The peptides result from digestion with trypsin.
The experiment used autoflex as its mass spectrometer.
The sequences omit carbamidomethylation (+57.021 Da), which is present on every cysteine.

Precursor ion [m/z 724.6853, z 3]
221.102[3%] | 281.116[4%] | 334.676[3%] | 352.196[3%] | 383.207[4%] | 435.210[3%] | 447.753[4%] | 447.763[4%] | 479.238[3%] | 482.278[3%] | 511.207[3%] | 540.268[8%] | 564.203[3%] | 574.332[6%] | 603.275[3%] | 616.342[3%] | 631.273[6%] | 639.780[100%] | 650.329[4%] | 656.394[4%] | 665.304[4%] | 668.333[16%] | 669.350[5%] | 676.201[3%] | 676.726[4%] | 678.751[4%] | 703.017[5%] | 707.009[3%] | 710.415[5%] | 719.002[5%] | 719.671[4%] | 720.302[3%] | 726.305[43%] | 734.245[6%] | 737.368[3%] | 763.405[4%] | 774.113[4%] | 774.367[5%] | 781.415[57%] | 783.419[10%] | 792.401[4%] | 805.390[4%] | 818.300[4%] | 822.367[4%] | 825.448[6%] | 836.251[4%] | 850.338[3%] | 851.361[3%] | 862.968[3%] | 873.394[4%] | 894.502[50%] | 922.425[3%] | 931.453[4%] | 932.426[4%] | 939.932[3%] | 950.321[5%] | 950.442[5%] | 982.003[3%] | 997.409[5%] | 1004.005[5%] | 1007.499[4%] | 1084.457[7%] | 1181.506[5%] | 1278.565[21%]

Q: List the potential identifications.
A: THLSTQLLPPSFWENNCK, 99%

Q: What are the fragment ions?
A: 639.780 -> y(10)++, 781.415 -> b(7)+, 894.502 -> b(8)+, 1278.565 -> y(10)+, 668.333 -> b(6)+, 540.268 -> b(5)+, 1084.457 -> y(8)+, 631.273 -> y(10)-NH3++, 1181.506 -> y(9)+, 997.409 -> y(7)+, 719.002 -> parent-NH3+++, 447.753 -> b(8)++, 650.329 -> b(6)-H2O+, 763.405 -> b(7)-H2O+, 334.676 -> b(6)++, 850.338 -> y(6)+, 221.102 -> b(2)-H2O+, 352.196 -> b(3)+

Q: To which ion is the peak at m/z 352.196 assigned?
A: The ion b(3)+ gives the peak at m/z 352.196; it corresponds to the first 3 residues (THL), charge 1+.

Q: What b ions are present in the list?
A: b3, b5, b6, b7 and b8.

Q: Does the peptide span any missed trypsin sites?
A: Count: 0.